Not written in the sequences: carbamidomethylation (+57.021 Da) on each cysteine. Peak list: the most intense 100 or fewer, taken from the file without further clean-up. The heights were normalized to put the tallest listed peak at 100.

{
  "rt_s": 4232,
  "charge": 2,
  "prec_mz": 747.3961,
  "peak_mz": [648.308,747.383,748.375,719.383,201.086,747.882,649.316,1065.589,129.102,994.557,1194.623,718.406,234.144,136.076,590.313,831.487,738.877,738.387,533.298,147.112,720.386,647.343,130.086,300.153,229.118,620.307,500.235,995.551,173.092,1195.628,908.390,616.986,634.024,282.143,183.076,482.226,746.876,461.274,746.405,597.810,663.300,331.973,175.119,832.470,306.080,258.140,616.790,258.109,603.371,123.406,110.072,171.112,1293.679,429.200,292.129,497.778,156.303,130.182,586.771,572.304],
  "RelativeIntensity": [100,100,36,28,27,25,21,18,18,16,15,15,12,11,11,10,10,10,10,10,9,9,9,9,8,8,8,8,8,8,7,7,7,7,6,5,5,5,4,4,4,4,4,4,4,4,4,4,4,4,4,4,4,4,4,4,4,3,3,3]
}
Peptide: EAVEAYIKEVQSK
Assignment confidence: confident
PTMs: none | Elemental formula: C66H108N16O23 | Monoisotopic mass: 1492.7773 Da | Share of listed intensity explained: 42% | Organism: Bacillus atrophaeus
What each peak is: 147.112: y1, 234.144: y2, 461.274: y4, 590.313: y5, 718.406: y6, 831.487: y7, 994.557: y8, 497.778: y8²⁺, 1065.589: y9, 533.298: y9²⁺, 1194.623: y10, 597.810: y10²⁺, 1293.679: y11, 647.343: y11²⁺, 201.086: b2, 300.153: b3, 429.200: b4, 500.235: b5, 663.300: b6, 129.102: y1-H2O, 130.086: y1-NH3, 572.304: y5-H2O, 183.076: b2-H2O, 282.143: b3-H2O, 482.226: b5-H2O, 173.092: a2, 738.387: p-H2O²⁺, 738.877: p-NH3²⁺, 171.112: internal AV, 229.118: internal VE, 136.076: Y immonium, 1195.628: y10 iso1

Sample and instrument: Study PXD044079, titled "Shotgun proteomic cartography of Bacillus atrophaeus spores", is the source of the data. Organism of origin: Bacillus atrophaeus ATCC 9372. Conditions of this sample: strain: ATCC 9372; material: spores; extract: SDS-PAGE single band, trypsin digest. The protease used was trypsin. Instrument = Q Exactive HF.